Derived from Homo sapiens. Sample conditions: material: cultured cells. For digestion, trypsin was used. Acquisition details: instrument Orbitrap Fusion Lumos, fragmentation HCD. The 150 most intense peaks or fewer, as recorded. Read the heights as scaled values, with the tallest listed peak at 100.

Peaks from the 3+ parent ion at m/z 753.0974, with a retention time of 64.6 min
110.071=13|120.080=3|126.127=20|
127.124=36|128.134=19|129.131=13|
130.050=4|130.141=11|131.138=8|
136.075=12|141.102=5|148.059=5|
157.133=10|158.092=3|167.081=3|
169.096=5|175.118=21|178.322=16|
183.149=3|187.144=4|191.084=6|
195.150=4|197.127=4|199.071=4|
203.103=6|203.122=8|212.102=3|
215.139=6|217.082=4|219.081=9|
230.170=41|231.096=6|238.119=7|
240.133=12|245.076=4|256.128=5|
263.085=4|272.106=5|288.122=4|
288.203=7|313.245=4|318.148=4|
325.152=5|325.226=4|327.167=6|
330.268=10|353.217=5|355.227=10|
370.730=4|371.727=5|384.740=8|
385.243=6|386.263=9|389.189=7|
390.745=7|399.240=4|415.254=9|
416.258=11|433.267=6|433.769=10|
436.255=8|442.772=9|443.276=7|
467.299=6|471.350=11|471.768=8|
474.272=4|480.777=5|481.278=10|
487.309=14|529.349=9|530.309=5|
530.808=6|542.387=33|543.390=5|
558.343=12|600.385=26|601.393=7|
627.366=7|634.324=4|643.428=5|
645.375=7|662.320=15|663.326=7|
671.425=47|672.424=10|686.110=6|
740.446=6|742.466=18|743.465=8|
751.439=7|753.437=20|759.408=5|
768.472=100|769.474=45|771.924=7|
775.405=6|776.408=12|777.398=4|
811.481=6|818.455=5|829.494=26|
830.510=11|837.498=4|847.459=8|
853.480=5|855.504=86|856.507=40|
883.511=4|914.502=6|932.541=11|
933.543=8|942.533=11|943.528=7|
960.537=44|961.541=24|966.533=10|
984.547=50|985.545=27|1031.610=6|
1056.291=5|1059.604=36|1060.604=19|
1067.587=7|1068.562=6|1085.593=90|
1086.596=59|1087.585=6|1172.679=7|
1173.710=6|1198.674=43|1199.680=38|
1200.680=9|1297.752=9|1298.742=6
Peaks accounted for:
- reporter, 126.127
- reporter, 127.124
- reporter, 128.134
- reporter, 129.131
- reporter, 130.141
- reporter, 131.138
- internal PA-CO, 141.102
- a2, 157.133
- y1-NH3, 158.092
- internal PA, 169.096
- y1, 175.118
- internal IT-CO, 187.144
- internal SM-CO, 191.084
- internal IT-H2O, 197.127
- internal ES-H2O, 199.071
- internal TE-CO, 203.103
- internal IT, 215.139
- internal ES, 217.082
- internal SM, 219.081
- intact tag, 230.170
- internal TE, 231.096
- internal SPA-H2O, 238.119
- internal PAA, 240.133
- internal SPA, 256.128
- y2, 288.203
- internal SMV, 318.148
- internal SPAA, 327.167
- internal PAAL, 353.217
- y7++, 384.740
- y7++ isotope, 385.243
- y3-NH3, 399.240
- b6++, 415.254
- y3, 416.258
- internal LK[+229.1629], 471.350
- b7-H2O++, 471.768
- b7++, 480.777
- internal PAALQ, 481.278
- internal K[+229.1629]E, 487.309
- y4, 529.349
- b8++, 530.309
- b3, 542.387
- b3 isotope, 543.390
- internal K[+229.1629]EA, 558.343
- y5, 600.385
- y5 isotope, 601.393
- internal K[+229.1629]EAS, 645.375
- b4, 671.425
- b4 isotope, 672.424
- b5, 742.466
- b5 isotope, 743.465
- y7-NH3, 751.439
- y7, 768.472
- y7 isotope, 769.474
- b6-H2O, 811.481
- b6, 829.494
- y8-H2O, 837.498
- y8, 855.504
- y8 isotope, 856.507
- a7, 932.541
- a7 isotope, 933.543
- b7-H2O, 942.533
- b7-H2O isotope, 943.528
- b7, 960.537
- b7 isotope, 961.541
- y9-H2O, 966.533
- y9, 984.547
- y9 isotope, 985.545
- a8, 1031.610
- b8, 1059.604
- b8 isotope, 1060.604
- y10-H2O, 1067.587
- y10-NH3, 1068.562
- y10, 1085.593
- y10 isotope, 1086.596
- b9, 1172.679
- y11, 1198.674
- y11 isotope, 1199.680
- y11 2nd isotope, 1200.680
- y12, 1297.752
Candidates:
1. ALK[+229.1629]EASMVITESPAALQLR, probability 99%
PTMs: a TMT 6/10/11-plex tag on K3; Chemical formula: C96[13C]4H174N25[15N]O30S; Theoretical neutral mass: 2256.2714 Da; Precursor error: -0.5 ppm; Bonds covered: 15 of 18; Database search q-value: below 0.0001; Species: Homo sapiens; Order not shown by the fragments: A1-K3, P13-A14